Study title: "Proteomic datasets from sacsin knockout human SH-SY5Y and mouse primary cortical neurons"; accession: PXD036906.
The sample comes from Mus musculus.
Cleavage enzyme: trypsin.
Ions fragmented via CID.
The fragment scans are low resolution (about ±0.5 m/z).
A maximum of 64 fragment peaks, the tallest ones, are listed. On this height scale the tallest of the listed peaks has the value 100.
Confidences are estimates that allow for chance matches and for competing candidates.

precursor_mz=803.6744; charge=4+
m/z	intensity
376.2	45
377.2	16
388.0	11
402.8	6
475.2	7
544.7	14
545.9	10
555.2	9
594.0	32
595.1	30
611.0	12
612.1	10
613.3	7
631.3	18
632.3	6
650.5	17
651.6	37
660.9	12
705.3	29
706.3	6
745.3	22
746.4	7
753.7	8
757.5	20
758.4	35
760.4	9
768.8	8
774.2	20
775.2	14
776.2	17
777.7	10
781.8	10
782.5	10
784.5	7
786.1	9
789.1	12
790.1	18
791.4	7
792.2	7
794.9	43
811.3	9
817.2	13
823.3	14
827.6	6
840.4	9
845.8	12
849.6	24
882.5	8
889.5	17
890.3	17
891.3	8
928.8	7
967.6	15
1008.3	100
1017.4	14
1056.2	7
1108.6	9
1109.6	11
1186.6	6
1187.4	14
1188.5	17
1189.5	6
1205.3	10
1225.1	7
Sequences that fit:
#1 [+229.1629]-TNLFVPTVEANVETETYETVNPTGK[+229.1629] (confidence 90%)
Modified residues: a TMT 6/10/11-plex tag on the N-terminus and a TMT 6/10/11-plex tag on K25 | Mass error: -0.5 ppm | Intensity explained: 27% | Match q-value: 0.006 | Organism: Mus musculus | Observed mass: 3210.668 Da | Stretches of unproven order: T1-F4, P6-V8, E9-A10, N11-V12, E13-V20, P22-G24
Peak identities:
* 376.2 = y_1
* 651.6 = b_10++
* 758.4 = b_12++
* 705.3 = b_4
* 849.6 = y_13++
* 745.3 = y_5
* 631.3 = y_4
* 377.2 = y_1 isotope
* 746.4 = y_5 isotope
* 1056.2 = y_17++
* 1225.1 = b_20-H2O++
* 632.3 = y_4 isotope
* 706.3 = b_4 isotope
* 402.8 = b_5++